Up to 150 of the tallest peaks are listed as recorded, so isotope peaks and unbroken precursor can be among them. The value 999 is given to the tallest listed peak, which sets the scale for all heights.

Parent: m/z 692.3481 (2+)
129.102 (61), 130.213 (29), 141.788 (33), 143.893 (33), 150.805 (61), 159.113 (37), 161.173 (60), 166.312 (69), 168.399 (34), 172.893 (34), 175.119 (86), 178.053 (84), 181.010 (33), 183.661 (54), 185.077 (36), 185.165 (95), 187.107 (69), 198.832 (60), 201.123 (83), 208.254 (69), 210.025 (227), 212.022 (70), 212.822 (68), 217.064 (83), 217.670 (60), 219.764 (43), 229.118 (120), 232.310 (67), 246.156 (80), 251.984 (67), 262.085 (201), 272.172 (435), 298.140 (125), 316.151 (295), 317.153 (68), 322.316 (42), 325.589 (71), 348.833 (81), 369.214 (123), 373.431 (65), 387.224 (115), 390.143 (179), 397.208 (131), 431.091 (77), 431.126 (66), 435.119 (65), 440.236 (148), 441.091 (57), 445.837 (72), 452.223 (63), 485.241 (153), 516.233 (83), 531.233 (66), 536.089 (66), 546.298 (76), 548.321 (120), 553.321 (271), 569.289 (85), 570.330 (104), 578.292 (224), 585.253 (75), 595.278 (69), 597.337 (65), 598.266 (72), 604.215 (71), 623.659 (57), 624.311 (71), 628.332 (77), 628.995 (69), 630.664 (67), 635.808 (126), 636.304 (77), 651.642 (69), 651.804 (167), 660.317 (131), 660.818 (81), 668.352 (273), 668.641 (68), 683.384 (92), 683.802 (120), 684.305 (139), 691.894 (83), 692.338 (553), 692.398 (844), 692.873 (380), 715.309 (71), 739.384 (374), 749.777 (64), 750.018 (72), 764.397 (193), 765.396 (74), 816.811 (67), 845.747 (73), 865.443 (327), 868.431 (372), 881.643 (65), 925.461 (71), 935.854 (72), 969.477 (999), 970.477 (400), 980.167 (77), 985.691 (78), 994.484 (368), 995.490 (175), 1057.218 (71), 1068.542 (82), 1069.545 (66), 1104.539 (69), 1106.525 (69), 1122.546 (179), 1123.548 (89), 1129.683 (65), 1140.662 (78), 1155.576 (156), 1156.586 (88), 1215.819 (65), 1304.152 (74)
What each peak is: 175.12 [y1], 246.16 [y2], 440.24 [y4], 553.32 [y5], 668.35 [y6], 739.38 [y7], 868.43 [y8], 969.48 [y9], 485.24 [y9^2], 1068.54 [y10], 1155.58 [y11], 578.29 [y11^2], 635.81 [y12^2], 229.12 [b2], 316.15 [b3], 569.29 [y11-H2O^2], 298.14 [b3-H2O], 397.21 [b4-H2O], 201.12 [a2], 317.15 [b3 13C], 636.30 [y12^2 13C], 970.48 [y9 13C], 1069.55 [y10 13C], 1156.59 [y11 13C]
Top candidate: LDSVTEADLGHAR
Est. probability: 99%
Modifications: none
Elemental formula: C57H94N18O22
Monoisotopic mass: 1382.6790 Da
Intensity explained: 33%
Cleavages seen: 11 of 12
Source protein: Chaperonin GroEL (groEL, Q3ZYW8)
Organism: Dehalococcoides mccartyi
Measured neutral mass: 1382.682 Da
Residues the ladder does not order: G10-H11
Probably mixed in: M[Oxidation]NQETSEYIPR/2 at m/z 692.32, with 262.09 [b2], 272.17 [y2], 390.14 [b3], 548.32 [y4], 764.40 [y6], 865.44 [y7], 994.48 [y8], 1122.55 [y9]

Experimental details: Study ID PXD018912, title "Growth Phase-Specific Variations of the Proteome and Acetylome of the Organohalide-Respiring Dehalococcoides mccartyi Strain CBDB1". Source species: Dehalococcoides mccartyi CBDB1. Urea lysis with freeze/thaw and sonication, DTT/IAA, trypsin digestion, C18 desalting; acetyl-lysine peptides enriched with PTMScan antibody beads; nanoLC C18 100 min gradient, Orbitrap Fusion or Q Exactive HF, HCD data-dependent acquisition. Conditions of this sample: strain: CBDB1; material: cells; medium: carbonate-buffered synthetic medium with acetate, hydrogen and 1,2,3-trichlorobenzene. Cleavage enzyme: trypsin.